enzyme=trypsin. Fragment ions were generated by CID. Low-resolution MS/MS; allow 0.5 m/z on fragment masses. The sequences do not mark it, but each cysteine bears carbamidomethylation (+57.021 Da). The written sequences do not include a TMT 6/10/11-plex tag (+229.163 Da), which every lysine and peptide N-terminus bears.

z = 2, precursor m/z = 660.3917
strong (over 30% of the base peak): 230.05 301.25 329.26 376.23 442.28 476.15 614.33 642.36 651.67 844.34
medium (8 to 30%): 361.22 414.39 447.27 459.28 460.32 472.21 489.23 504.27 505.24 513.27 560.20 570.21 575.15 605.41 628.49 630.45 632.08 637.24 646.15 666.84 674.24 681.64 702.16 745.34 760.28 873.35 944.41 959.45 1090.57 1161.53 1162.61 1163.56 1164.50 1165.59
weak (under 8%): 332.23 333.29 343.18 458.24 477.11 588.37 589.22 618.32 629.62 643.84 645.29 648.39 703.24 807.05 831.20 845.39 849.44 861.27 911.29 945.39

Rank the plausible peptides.
MDVANLAK (near certain)

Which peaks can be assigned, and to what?
  361.22 b1
  376.23 y1
  447.27 y2
  458.24 b2-H2O
  476.15 b2
  477.11 b2 isotope
  560.20 y3
  575.15 b3
  618.32 a4
  646.15 b4
  651.67 precursor-H2O 2+
  674.24 y4
  745.34 y5
  760.28 b5
  844.34 y6
  873.35 b6
  944.41 b7
  945.39 b7 isotope
  959.45 y7